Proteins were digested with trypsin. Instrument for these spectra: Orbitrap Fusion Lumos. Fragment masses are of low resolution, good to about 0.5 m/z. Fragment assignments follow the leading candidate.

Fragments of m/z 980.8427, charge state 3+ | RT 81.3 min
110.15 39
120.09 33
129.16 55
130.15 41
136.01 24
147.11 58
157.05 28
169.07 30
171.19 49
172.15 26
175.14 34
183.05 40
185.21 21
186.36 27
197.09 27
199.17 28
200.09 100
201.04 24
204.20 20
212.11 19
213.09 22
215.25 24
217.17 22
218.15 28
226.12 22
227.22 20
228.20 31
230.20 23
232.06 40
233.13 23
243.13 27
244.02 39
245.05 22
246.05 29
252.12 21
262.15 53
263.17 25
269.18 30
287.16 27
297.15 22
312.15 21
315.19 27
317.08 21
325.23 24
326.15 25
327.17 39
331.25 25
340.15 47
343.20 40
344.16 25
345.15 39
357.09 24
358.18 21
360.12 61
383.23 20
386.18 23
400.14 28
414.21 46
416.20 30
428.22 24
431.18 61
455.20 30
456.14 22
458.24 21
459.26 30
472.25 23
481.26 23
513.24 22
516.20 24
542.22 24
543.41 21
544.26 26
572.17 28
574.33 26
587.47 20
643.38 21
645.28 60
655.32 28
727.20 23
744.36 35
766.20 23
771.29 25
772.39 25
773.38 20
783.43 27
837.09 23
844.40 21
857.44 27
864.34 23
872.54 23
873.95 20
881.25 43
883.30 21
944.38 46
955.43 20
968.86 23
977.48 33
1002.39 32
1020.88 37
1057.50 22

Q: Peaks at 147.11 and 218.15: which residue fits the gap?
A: The interval measures 71.04 and matches alanine (A), residue mass 71.04.

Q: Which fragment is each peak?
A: 147.11 y1 | 218.15 y2 | 331.25 y3 | 574.33 y5 | 645.28 y6 | 744.36 y7 | 857.44 y8 | 944.38 y9 | 1057.50 y10 | 977.48 y18^2+ | 1020.88 y19^2+ | 200.09 b2 | 360.12 b3 | 431.18 b4 | 544.26 b5 | 771.29 b7 | 129.16 y1-H2O | 183.05 b2-NH3 | 516.20 a5

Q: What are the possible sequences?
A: AQC(cam)AINIESPNDKLNTNLSLVANELAK, probability 99%

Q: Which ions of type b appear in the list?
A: b2, b3, b4, b5 and b7.